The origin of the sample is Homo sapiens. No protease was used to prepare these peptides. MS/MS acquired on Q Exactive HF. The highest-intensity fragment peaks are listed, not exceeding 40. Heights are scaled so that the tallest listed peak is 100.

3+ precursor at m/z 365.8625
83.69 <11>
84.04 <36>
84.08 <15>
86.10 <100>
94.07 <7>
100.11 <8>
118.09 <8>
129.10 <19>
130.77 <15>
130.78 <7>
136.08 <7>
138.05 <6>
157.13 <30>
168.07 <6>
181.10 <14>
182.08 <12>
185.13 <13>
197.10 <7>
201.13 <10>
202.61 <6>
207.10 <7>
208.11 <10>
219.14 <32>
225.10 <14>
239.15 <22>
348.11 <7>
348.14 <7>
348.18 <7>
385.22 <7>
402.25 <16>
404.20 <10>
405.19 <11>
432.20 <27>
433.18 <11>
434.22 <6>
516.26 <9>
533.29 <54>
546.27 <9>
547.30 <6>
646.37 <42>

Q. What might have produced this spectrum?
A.
1. QPSHLMRQV: 99%

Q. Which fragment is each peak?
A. 84.04 Q-NH3 immonium | 86.10 L/I immonium | 118.09 y1 | 197.10 SH-CO internal | 208.11 b2-H2O | 225.10 SH internal | 385.22 y3-NH3 | 402.25 y3 | 432.20 b4-H2O | 433.18 b4-NH3 | 516.26 y4-NH3 | 533.29 y4 | 546.27 b5-NH3 | 646.37 y5

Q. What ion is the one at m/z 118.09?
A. At m/z 118.09: y1, corresponding to the last residue (V), charge 1+.

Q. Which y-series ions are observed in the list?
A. y1, y3, y4 and y5.

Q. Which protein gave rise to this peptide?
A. Myb-binding protein 1A (MYBBP1A, Q9BQG0), residues 661 to 669.